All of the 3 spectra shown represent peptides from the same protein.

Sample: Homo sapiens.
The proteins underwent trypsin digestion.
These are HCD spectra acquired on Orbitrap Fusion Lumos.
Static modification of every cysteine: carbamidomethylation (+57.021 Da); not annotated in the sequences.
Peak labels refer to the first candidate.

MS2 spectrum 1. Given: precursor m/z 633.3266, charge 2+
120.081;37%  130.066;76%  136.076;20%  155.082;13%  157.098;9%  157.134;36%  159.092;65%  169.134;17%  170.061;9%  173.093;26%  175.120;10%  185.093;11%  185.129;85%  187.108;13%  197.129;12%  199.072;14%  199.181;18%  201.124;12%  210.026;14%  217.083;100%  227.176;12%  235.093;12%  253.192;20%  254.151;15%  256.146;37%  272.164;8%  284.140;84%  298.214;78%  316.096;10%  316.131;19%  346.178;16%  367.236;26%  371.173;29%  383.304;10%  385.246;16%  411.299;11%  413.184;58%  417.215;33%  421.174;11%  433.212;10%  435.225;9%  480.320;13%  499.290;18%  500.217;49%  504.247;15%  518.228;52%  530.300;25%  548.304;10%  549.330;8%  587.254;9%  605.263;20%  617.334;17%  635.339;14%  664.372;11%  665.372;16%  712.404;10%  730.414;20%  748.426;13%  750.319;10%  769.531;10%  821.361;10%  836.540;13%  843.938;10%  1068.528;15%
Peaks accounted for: Imm-Y (136.076) | a2 (157.134) | Imm-W (159.092) | b2 (185.129) | y2-H2O (217.083) | y2 (235.093) | b3 (298.214) | SPW internal (371.173) | a4 (383.304) | ALLS internal (385.246) | b4 (411.299) | PWE internal (413.184) | y3 (421.174) | b5-H2O (480.320) | y4-H2O (500.217) | y4 (518.228) | y5-H2O (587.254) | y5 (605.263) | b7-H2O (730.414) | b7 (748.426) | y6-H2O (750.319)
Suggested sequence: IALLSYSPWES (confidence 99%)

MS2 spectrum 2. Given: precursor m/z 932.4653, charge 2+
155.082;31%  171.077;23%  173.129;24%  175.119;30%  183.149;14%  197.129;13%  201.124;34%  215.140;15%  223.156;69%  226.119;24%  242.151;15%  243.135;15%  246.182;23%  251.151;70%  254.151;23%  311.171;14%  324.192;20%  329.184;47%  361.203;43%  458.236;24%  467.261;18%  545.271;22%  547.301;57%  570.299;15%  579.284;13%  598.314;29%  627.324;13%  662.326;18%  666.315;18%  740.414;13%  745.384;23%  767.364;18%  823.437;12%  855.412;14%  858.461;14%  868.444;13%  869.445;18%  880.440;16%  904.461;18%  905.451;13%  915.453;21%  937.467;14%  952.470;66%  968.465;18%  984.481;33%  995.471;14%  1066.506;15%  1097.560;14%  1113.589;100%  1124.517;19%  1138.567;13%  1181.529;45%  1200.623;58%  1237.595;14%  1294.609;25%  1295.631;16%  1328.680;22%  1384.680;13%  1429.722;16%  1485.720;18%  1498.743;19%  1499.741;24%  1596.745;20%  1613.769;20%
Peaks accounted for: a2 (223.156) | y2 (246.182) | b2 (251.151) | y3 (361.203) | y5 (579.284) | b5 (627.324) | y6 (666.315) | b6 (740.414) | y7 (767.364) | y15-NH3++ (855.412) | b7 (869.445) | y8 (880.440) | b8 (984.481) | y9 (995.471) | b9 (1097.560) | y10 (1124.517) | y11 (1237.595) | y12 (1384.680) | y13 (1485.720) | y14-NH3 (1596.745) | y14 (1613.769)
Suggested sequence: HLQTFLEN[+0.9840]ITSSMDVK (confidence 99%)

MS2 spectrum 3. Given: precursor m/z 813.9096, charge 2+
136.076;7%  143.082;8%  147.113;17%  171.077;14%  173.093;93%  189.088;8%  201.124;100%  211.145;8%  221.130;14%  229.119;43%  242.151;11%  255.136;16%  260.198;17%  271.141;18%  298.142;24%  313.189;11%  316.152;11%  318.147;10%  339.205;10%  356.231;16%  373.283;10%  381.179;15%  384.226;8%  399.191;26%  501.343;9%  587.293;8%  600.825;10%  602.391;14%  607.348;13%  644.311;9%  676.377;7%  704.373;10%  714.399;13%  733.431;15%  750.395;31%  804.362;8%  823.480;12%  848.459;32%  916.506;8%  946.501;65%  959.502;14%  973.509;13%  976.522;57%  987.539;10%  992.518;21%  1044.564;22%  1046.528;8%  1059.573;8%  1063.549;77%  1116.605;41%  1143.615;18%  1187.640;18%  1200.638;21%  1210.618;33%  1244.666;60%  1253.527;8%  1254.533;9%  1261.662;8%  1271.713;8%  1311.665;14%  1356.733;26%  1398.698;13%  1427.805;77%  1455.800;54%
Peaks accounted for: y1 (147.113) | a2 (201.124) | b2 (229.119) | y2 (260.198) | b3-H2O (298.142) | b3 (316.152) | y3 (373.283) | b4-H2O (399.191) | y4 (501.343) | y5 (602.391) | y6 (733.431) | y7 (848.459) | y8 (976.522) | y9-NH3 (1046.528) | y9 (1063.549) | y10 (1210.618) | b11 (1254.533) | y11 (1311.665) | y12 (1398.698)
Suggested sequence: DLSTFSQN[+0.9840]MTQIIK (confidence 99%)

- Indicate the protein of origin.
  Collagen alpha-5(VI) chain (COL6A5, A8TX70).